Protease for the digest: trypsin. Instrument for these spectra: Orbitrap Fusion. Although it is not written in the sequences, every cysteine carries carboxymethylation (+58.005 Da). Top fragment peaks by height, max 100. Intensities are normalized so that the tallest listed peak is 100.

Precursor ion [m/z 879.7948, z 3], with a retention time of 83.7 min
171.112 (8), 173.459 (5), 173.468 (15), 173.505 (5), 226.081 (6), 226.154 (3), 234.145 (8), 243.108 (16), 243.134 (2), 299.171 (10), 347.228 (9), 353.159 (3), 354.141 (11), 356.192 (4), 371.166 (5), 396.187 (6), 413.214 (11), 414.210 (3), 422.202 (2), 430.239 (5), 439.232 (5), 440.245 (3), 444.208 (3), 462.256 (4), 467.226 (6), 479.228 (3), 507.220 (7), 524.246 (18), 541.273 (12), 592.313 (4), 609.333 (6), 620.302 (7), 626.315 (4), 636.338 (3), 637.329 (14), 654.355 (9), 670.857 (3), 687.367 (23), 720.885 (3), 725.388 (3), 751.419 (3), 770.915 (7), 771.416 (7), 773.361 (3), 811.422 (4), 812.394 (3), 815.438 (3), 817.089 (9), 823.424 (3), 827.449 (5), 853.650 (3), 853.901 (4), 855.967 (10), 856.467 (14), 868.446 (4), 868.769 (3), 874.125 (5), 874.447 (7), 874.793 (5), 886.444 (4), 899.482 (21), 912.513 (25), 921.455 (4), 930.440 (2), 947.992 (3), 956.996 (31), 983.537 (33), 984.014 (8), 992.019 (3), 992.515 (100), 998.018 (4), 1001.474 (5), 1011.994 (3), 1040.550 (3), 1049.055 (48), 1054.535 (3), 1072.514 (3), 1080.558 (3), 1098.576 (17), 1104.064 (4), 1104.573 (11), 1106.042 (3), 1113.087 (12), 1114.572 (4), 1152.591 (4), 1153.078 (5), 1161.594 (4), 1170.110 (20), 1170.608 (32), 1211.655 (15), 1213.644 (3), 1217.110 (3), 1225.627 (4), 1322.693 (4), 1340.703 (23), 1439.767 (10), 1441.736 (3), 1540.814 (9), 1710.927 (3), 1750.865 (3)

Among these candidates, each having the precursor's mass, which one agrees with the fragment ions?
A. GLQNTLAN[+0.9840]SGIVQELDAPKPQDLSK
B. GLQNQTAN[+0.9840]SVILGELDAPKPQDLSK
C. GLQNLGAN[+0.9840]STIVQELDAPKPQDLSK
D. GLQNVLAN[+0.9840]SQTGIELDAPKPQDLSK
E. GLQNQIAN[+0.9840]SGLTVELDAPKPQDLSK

GLQNQIAN[+0.9840]SGLTVELDAPKPQDLSK, candidate E. Matched fragment ions of the b and y series: 15 for A, 17 for B, 17 for C, 16 for D and 27 for E.

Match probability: 99%
Peak annotations: y2 = 234.145 | y3 = 347.228 | y4 = 462.256 | y6 = 687.367 | y8 = 912.513 | y10 = 1098.576 | y11 = 1211.655 | y12 = 1340.703 | y12++ = 670.857 | y13 = 1439.767 | y14 = 1540.814 | y14++ = 770.915 | y15++ = 827.449 | y16 = 1710.927 | y16++ = 855.967 | y17++ = 899.482 | y18++ = 956.996 | y19++ = 992.515 | y20++ = 1049.055 | y21++ = 1113.087 | y22++ = 1170.110 | b2 = 171.112 | b3 = 299.171 | b4 = 413.214 | b5 = 541.273 | b6 = 654.355 | b7 = 725.388 | y10-H2O = 1080.558 | y12-H2O = 1322.693 | y18-H2O++ = 947.992 | y20-NH3++ = 1040.550 | y21-NH3++ = 1104.573 | y22-NH3++ = 1161.594 | y23-NH3++ = 1225.627 | b4-NH3 = 396.187 | b5-NH3 = 524.246 | b6-H2O = 636.338 | b6-NH3 = 637.329 | precursor-NH3+++ = 874.125 | int PK = 226.154 | int QN = 243.108 | int EL = 243.134 | int LQN = 356.192 | int QNQ = 371.166 | int QDLS = 444.208 | y14++ M+1 = 771.416 | y16++ M+1 = 856.467 | y22++ M+1 = 1170.608